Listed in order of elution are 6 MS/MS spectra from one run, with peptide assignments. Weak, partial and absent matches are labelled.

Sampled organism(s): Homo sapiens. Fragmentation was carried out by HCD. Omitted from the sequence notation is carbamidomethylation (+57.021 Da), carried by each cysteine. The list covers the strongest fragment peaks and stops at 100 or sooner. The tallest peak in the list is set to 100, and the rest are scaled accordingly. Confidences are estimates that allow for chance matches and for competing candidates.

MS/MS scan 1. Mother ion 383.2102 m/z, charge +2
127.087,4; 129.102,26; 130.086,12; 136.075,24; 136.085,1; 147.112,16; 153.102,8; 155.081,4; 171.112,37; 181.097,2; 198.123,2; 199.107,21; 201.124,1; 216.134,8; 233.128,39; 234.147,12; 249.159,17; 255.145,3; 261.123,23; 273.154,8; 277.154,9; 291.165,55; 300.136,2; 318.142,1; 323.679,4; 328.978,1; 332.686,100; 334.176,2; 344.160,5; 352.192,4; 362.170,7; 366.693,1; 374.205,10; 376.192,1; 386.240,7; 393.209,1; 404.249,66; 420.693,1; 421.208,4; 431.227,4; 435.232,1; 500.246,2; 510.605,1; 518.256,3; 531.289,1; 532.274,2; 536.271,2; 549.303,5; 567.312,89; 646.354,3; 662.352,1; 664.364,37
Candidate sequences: {"TPYIGSK": "uncertain, 50%", "TPYLGSK": "uncertain, 50%"}
Measured neutral mass: 764.406 Da
Marked peaks for the first candidate:
* 147.11 = y1
* 234.15 = y2
* 291.17 = y3
* 404.25 = y4
* 567.31 = y5
* 664.36 = y6
* 332.69 = y6 2+
* 199.11 = b2
* 362.17 = b3
* 532.27 = b5
* 129.10 = y1-H2O
* 130.09 = y1-NH3
* 216.13 = y2-H2O
* 273.15 = y3-H2O
* 386.24 = y4-H2O
* 549.30 = y5-H2O
* 646.35 = y6-H2O
* 323.68 = y6-H2O 2+
* 181.10 = b2-H2O
* 344.16 = b3-H2O
* 171.11 = a2
* 334.18 = a3
* 374.21 = p-H2O 2+
* 233.13 = internal PY-CO
* 249.16 = internal YI-CO
* 261.12 = internal PY
* 277.15 = internal YI
* 421.21 = internal YIGS
* 431.23 = internal PYIG
* 518.26 = internal PYIGS
* 136.08 = immonium Y

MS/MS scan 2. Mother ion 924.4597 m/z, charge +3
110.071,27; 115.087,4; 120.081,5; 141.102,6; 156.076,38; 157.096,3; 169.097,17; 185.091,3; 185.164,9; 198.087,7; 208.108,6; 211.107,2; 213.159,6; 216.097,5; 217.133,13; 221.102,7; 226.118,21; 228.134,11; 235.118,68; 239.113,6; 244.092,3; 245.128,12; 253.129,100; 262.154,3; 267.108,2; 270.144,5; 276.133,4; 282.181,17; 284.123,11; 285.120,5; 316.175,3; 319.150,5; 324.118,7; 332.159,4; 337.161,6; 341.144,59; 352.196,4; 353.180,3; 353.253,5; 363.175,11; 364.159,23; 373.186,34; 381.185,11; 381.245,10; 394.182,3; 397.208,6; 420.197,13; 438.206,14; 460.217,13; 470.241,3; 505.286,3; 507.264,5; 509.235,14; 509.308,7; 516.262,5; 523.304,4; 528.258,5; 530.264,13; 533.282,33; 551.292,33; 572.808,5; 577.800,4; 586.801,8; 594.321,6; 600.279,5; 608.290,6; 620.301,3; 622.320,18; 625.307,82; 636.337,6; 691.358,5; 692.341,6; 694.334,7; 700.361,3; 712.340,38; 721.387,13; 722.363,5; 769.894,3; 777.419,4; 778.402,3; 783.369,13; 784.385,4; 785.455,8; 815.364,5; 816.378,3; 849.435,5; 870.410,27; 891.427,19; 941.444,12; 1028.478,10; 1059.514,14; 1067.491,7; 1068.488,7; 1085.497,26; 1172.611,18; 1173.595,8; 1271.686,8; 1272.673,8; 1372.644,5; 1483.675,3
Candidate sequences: {"AQHTLPQDPAIVQSSLGSASASPFQPH": "secure, 99%"}
Intensity explained: 86%
Measured neutral mass: 2770.357 Da
Residues the ladder does not order: A1-H3, P6-D8, P9-A10, S14-L16
Marked peaks:
* 156.08 = y1
* 253.13 = y2
* 381.19 = y3
* 528.26 = y4
* 625.31 = y5
* 712.34 = y6
* 783.37 = y7
* 870.41 = y8
* 941.44 = y9
* 1028.48 = y10
* 1085.50 = y11
* 1372.64 = y14
* 337.16 = b3
* 438.21 = b4
* 551.29 = b5
* 891.43 = b8
* 1059.51 = b10
* 530.26 = b10 2+
* 1172.61 = b11
* 586.80 = b11 2+
* 1271.69 = b12
* 636.34 = b12 2+
* 700.36 = b13 2+
* 235.12 = y2-H2O
* 363.18 = y3-H2O
* 364.16 = y3-NH3
* 694.33 = y6-H2O
* 1067.49 = y11-H2O
* 1483.68 = y15-NH3
* 319.15 = b3-H2O
* 420.20 = b4-H2O
* 533.28 = b5-H2O
* 577.80 = b11-H2O 2+
* 691.36 = b13-H2O 2+
* 778.40 = b15-H2O 2+
* 141.10 = internal PA-CO
* 157.10 = internal SP-CO
* 169.10 = internal PA
* 185.09 = internal SP
* 185.16 = internal IV-CO
* 198.09 = internal QS-H2O
* 213.16 = internal IV
* 216.10 = internal QS
* 217.13 = internal PF-CO
* 221.10 = internal HT-H2O
* 226.12 = internal PQ
* 228.13 = internal VQ
* 239.11 = internal HT
* 244.09 = internal QD
* 245.13 = internal PF
* 276.13 = internal FQ
* 282.18 = internal PAI
* 284.12 = internal DPA
* 332.16 = internal SPF
* 341.14 = internal PQD
* 352.20 = internal HTL
* 373.19 = internal PFQ
* 397.21 = internal DPAI
* 460.22 = internal SPFQ
* 470.24 = internal PFQP
* 509.24 = internal PQDPA
* 509.31 = internal PAIVQ
* 622.32 = internal PQDPAI
* 110.07 = immonium H
* 120.08 = immonium F
* 1068.49 = y11-H2O isotope

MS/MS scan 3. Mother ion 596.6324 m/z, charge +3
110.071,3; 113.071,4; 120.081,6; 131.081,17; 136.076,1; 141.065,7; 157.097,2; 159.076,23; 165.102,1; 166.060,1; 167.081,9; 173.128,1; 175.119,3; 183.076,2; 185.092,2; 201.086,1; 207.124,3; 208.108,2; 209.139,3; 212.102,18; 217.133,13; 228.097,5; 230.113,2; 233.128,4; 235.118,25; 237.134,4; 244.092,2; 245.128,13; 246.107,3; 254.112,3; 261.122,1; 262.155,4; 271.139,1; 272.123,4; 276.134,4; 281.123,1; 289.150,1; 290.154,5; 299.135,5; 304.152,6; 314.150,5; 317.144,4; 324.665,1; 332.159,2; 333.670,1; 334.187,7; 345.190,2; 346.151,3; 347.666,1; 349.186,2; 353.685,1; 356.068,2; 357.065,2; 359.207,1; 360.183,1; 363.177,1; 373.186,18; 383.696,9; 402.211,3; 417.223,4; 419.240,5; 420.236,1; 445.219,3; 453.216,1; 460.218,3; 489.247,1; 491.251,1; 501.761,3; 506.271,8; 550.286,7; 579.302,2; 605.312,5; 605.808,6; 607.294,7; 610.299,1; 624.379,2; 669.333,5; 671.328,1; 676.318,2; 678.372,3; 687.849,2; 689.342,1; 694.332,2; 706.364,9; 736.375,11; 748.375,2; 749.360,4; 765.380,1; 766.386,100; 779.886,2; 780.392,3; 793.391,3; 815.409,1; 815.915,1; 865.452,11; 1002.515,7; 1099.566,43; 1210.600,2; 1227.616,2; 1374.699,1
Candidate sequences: {"ASASPFQPHVPYSPFR": "secure, 99%"}
Intensity explained: 83%
Measured neutral mass: 1786.875 Da
Residues the ladder does not order: A1-S2, P14-F15
Marked peaks:
* 175.12 = y1
* 419.24 = y3
* 506.27 = y4
* 669.33 = y5
* 766.39 = y6
* 383.70 = y6 2+
* 865.45 = y7
* 1002.52 = y8
* 501.76 = y8 2+
* 1099.57 = y9
* 550.29 = y9 2+
* 1227.62 = y10
* 1374.70 = y11
* 687.85 = y11 2+
* 736.38 = y12 2+
* 779.89 = y13 2+
* 815.41 = y14 2+
* 159.08 = b2
* 230.11 = b3
* 317.14 = b4
* 402.21 = y3-NH3
* 489.25 = y4-NH3
* 245.13 = y4-NH3 2+
* 748.38 = y6-H2O
* 749.36 = y6-NH3
* 1210.60 = y10-NH3
* 605.31 = y10-H2O 2+
* 605.81 = y10-NH3 2+
* 141.07 = b2-H2O
* 212.10 = b3-H2O
* 299.14 = b4-H2O
* 453.22 = b9-H2O 2+
* 676.32 = b13-H2O 2+
* 131.08 = a2
* 289.15 = a4
* 157.10 = internal SP-CO
* 167.08 = internal SP-H2O
* 185.09 = internal SP
* 207.12 = internal PH-CO
* 209.14 = internal HV-CO
* 228.10 = internal SAS-H2O
* 233.13 = internal PY-CO
* 235.12 = internal PH
* 237.13 = internal HV
* 246.11 = internal SAS
* 261.12 = internal PY
* 276.13 = internal FQ
* 314.15 = internal SPF-H2O
* 332.16 = internal SPF
* 334.19 = internal PHV
* 363.18 = internal QPH
* 373.19 = internal PFQ
* 460.22 = internal SPFQ
* 607.29 = internal PFQPH
* 706.36 = internal PFQPHV
* 110.07 = immonium H
* 120.08 = immonium F
* 136.08 = immonium Y
* 780.39 = y13 2+ isotope
* 815.92 = y14 2+ isotope

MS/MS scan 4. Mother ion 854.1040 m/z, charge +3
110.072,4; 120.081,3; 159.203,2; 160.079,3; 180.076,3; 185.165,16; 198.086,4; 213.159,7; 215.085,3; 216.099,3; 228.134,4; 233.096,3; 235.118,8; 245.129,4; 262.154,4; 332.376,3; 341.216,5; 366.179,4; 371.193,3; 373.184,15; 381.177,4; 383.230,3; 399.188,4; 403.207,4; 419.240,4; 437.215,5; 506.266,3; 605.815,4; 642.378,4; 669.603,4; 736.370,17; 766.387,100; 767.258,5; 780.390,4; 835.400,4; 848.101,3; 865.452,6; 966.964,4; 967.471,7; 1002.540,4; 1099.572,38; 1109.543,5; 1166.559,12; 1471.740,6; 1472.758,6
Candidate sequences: {"IVQSSLGSASASPFQPHVPYSPFR at M+1": "probable, 90%"}
Intensity explained: 71%
Measured neutral mass: 2559.290 Da (M+1 peak)
Residues the ladder does not order: I1-V2, S4-S12, P13-Q15, P16-H17, P19-Y20, P22-R24
Marked peaks:
* 419.24 = y3
* 506.27 = y4
* 766.39 = y6
* 865.45 = y7
* 1099.57 = y9
* 1471.74 = y12
* 736.37 = y12 2+
* 213.16 = b2
* 341.22 = b3
* 245.13 = y4-NH3 2+
* 605.82 = y10-NH3 2+
* 185.17 = a2
* 848.10 = p-NH3 3+
* 198.09 = internal QS-H2O
* 216.10 = internal QS
* 228.13 = internal VQ
* 235.12 = internal PH
* 373.18 = internal PFQ
* 110.07 = immonium H
* 120.08 = immonium F

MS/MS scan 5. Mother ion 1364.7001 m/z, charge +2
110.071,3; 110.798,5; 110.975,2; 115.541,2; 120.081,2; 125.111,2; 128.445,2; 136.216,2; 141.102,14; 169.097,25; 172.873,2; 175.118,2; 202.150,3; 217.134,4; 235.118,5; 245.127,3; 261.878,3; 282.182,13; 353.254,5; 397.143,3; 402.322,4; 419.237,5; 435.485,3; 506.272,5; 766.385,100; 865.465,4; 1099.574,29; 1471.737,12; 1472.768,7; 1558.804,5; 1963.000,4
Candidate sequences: {"PAIVQSSLGSASASPFQPHVPYSPFR at M+1": "probable, 90%"}
Intensity explained: 83%
Measured neutral mass: 2727.386 Da (M+1 peak)
Residues the ladder does not order: P1-A2, V4-A13, P15-Q17, P18-H19, P21-Y22, P24-F25
Marked peaks:
* 175.12 = y1
* 419.24 = y3
* 506.27 = y4
* 766.39 = y6
* 865.47 = y7
* 1099.57 = y9
* 1471.74 = y12
* 1558.80 = y13
* 169.10 = b2
* 282.18 = b3
* 141.10 = a2
* 217.13 = internal PF-CO
* 235.12 = internal PH
* 245.13 = internal PF
* 110.07 = immonium H
* 120.08 = immonium F

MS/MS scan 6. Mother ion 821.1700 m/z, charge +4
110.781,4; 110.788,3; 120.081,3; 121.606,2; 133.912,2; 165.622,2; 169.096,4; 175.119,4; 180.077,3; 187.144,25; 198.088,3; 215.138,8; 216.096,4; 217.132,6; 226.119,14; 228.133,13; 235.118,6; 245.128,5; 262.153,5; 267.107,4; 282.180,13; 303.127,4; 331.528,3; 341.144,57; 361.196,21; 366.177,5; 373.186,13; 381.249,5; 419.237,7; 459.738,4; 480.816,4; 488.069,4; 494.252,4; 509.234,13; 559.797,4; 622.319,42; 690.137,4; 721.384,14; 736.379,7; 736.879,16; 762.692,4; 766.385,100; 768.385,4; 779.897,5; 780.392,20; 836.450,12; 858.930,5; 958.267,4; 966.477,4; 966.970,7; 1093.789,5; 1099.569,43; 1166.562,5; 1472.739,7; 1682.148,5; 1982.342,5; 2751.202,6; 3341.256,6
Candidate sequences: {"TLPQDPAIVQSSLGSASASPFQPHVPYSPFR": "probable, 90%"}
Intensity explained: 63%
Measured neutral mass: 3280.651 Da
Residues the ladder does not order: T1-L2, P3-I8, V9-L13, G14-A16, S17-A18, P20-Q22, P23-V25, P26-S28, P29-F30
Marked peaks:
* 175.12 = y1
* 419.24 = y3
* 766.39 = y6
* 1099.57 = y9
* 736.38 = y12 2+
* 779.90 = y13 2+
* 858.93 = y15 2+
* 966.48 = y18 2+
* 215.14 = b2
* 836.45 = b8
* 245.13 = y4-NH3 2+
* 187.14 = a2
* 198.09 = internal GSA-H2O
* 216.10 = internal GSA
* 282.18 = internal PAI
* 341.14 = internal PQD
* 373.19 = internal PFQ
* 381.25 = internal PAIV
* 509.23 = internal PQDPA
* 622.32 = internal PQDPAI
* 120.08 = immonium F
* 966.97 = y18 2+ isotope